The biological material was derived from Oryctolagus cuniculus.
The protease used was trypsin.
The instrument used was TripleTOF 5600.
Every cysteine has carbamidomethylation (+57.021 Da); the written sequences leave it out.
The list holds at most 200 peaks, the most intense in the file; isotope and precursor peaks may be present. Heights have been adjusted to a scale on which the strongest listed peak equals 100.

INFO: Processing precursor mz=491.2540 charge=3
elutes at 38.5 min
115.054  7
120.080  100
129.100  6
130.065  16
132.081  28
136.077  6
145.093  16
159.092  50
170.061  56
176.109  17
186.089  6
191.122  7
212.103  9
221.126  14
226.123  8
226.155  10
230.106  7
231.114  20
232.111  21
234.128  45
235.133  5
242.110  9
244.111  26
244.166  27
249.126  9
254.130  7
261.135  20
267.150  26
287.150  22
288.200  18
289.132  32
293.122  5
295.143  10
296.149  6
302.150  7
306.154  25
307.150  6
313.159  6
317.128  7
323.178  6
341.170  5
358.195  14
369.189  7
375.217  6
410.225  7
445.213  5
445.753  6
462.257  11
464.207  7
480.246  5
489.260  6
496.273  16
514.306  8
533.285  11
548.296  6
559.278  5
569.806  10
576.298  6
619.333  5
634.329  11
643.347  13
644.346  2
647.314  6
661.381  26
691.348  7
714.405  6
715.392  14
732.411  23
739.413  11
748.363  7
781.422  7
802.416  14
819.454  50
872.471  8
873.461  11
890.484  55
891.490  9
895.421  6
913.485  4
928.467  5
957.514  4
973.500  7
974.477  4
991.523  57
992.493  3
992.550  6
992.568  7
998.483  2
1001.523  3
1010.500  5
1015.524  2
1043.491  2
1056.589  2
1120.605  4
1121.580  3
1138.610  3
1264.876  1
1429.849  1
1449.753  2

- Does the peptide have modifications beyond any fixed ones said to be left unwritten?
  Negative.

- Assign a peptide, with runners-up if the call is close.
  WFFTASAFRNPK, 0.99

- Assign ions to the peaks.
  * 120.08 = imm F
* 991.52 = y9
* 890.48 = y8
* 159.09 = imm W
* 819.45 = y7
* 244.17 = y2
* 267.15 = internal-FF-CO
* 661.38 = y5
* 306.15 = a2
* 732.41 = y6
* 231.11 = internal-FT-H2O
* 496.27 = y9^2
* 802.42 = y7-NH3
* 358.20 = y6-NH3^2
* 715.39 = y6-NH3
* 643.35 = y11^2
* 873.46 = y8-NH3
* 634.33 = y11-H2O^2
* 295.14 = internal-FF
* 226.16 = y2-H2O
* 569.81 = y10^2
* 249.13 = internal-FT
* 212.10 = internal-NP
* 891.49 = y8 isotope
* 872.47 = y8-H2O
* 514.31 = y4
* 410.23 = y7^2
* 489.26 = internal-AFRN
* 375.22 = internal-AFR
* 445.75 = y8^2
* 1120.61 = y10-H2O
* 1121.58 = y10-NH3
* 1138.61 = y10

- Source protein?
  Alpha-1-acid glycoprotein (ORM1, P25227), residues 43 to 54.